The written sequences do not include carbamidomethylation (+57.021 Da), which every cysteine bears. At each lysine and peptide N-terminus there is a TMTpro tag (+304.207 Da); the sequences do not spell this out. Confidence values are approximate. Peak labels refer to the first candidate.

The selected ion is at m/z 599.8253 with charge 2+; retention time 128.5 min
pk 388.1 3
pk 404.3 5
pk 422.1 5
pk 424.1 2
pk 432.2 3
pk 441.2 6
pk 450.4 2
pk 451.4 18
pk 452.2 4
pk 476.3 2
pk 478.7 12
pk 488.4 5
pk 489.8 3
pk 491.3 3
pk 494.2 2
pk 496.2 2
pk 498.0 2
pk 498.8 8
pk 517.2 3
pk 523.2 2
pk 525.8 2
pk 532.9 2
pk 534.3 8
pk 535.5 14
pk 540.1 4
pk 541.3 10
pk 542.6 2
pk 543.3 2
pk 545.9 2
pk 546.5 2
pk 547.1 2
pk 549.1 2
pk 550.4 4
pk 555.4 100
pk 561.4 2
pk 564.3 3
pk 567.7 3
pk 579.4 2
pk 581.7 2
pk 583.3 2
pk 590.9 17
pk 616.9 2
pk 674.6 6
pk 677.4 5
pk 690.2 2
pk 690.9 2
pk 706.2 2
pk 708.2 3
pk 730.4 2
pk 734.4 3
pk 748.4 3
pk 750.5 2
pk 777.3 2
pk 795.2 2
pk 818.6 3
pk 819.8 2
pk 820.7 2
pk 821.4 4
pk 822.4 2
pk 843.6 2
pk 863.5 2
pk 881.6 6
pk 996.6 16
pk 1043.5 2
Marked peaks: {"708.2": "y6", "404.3": "b1", "491.3": "b2", "677.4": "b3", "734.4": "b4", "881.6": "b5", "996.6": "b6", "863.5": "b5-H2O", "590.9": "p-H2O^2"}
Top hit: VSWGFDLA (prob. 0.90)
PTMs: only the fixed ones; Elemental formula: C51[13C]7H84N10[15N]2O15; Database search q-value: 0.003; Protein: Serum paraoxonase/arylesterase 2 (Pon2, Q62086)

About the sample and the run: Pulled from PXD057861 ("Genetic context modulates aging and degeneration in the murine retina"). Species: Mus musculus. Sample details: material: retina; mixed conditions: nine mouse strains at 4, 12 and 18 months, both sexes, plus pooled carrier channel. The proteins had been digested by trypsin. Instrument used: Orbitrap Eclipse. Fragmentation used: CID. Fragment tolerance: 0.5 m/z.